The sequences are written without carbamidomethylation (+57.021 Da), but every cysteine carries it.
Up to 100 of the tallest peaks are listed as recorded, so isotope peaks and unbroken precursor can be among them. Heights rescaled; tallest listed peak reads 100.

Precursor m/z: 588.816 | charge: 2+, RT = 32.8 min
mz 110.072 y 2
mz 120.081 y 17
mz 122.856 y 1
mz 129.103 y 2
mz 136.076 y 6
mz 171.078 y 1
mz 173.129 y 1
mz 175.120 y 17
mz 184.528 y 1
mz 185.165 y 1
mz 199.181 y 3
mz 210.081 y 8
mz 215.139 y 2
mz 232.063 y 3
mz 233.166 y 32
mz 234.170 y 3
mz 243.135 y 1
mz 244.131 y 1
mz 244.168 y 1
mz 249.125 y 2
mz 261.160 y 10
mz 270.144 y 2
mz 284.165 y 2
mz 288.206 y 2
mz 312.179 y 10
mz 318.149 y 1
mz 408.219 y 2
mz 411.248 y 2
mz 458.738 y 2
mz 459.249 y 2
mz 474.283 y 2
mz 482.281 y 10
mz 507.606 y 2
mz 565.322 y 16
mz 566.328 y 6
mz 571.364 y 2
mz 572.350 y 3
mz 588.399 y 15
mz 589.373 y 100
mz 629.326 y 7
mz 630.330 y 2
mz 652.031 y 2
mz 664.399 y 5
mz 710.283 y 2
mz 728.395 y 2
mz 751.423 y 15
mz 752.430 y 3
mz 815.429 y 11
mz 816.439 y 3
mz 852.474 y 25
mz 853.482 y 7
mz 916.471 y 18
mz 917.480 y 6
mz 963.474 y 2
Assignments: 175.120 = y1+ +R; 312.179 = y2+ +H; 411.248 = y3+ +V; 482.281 = y4+ +A; 629.326 = y5+ +M[Oxidation]; 728.395 = y6+ +V; 815.429 = y7+ +S; 408.219 = y7++; 916.471 = y8+ +T; 458.738 = y8++; 261.160 = b2+ +LF; 565.322 = y5-CH4SO+; 751.423 = y7-CH4SO+; 852.474 = y8-CH4SO+; 233.166 = a2+; 249.125 = FT internal; 318.149 = VM[Oxidation]A internal; 110.072 = imm(H); 120.081 = imm(F); 234.170 = a2+ 13C; 566.328 = y5-CH4SO+ 13C; 630.330 = y5+ 13C; 752.430 = y7-CH4SO+ 13C; 816.439 = y7+ 13C; 853.482 = y8-CH4SO+ 13C; 917.480 = y8+ 13C
Interpretation: LFTSVM[Oxidation]AVHR
Estimated probability: 99%
Other candidates: none in contention
Modifications: oxidation on M6
Elemental formula: C52H85N15O14S
Calculated monoisotopic mass: 1175.6121 Da
Explained intensity: 57%
Bonds covered: 8 of 9
Species: Homo sapiens
Stretches of unproven order: L1-F2

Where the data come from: This one is from Homo sapiens. Proteins were cut into peptides with trypsin. Spectra were acquired by HCD fragmentation.